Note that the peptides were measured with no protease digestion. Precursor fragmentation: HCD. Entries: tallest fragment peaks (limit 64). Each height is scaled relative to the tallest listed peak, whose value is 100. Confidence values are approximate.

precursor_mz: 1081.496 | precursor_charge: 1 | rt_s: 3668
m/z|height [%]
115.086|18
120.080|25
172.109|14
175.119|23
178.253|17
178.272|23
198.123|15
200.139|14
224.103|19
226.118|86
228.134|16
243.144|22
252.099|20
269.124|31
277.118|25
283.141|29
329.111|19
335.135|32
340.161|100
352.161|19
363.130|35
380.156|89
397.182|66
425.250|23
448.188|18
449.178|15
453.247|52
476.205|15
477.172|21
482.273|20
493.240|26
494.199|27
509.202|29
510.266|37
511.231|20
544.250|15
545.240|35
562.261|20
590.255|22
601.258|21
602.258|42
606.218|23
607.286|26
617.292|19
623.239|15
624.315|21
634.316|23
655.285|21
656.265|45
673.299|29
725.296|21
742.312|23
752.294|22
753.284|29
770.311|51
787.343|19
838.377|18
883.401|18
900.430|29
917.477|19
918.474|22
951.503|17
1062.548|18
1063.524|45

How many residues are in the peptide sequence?
9 amino acid residues.

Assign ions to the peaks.
634.316 is y5, 277.118 is b2, 448.188 is b4, 545.240 is b5, 673.299 is b6, 787.343 is b7, 900.430 is b8, 617.292 is y5-NH3, 655.285 is b6-H2O, 656.265 is b6-NH3, 770.311 is b7-NH3, 883.401 is b8-NH3, 120.080 is immonium F

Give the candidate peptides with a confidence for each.
FENGPQNIY, 0.99